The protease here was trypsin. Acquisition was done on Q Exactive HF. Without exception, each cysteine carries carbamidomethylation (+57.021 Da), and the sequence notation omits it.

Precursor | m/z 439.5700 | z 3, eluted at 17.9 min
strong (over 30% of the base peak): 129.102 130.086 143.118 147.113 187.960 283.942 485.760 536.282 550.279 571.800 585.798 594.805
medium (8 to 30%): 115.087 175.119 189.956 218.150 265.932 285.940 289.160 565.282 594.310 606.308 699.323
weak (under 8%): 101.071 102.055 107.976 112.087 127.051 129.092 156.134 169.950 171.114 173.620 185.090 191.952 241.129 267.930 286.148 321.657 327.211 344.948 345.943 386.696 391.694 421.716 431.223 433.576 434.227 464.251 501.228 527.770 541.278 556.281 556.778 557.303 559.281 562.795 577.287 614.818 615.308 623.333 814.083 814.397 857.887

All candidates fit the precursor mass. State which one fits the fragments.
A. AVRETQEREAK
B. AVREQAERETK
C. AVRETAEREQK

It is A, AVRETQEREAK.

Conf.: 0.99
Peak assignments:
ion	m/z
y1-H2O	129.102
b9++	550.279
y1-NH3	130.086
y1	147.113
b8++	485.760
a2	143.118
b10++	585.798
y2	218.150
y9-NH3++	565.282
y5-NH3	615.308
y10-NH3++	614.818
b2	171.114
b5	557.303
immonium E	102.055
b10-NH3++	577.287
y10++	623.333
immonium Q	101.071
b7	814.397
immonium R-NH3	112.087
b9-H2O++	541.278
y7++	431.223
b3	327.211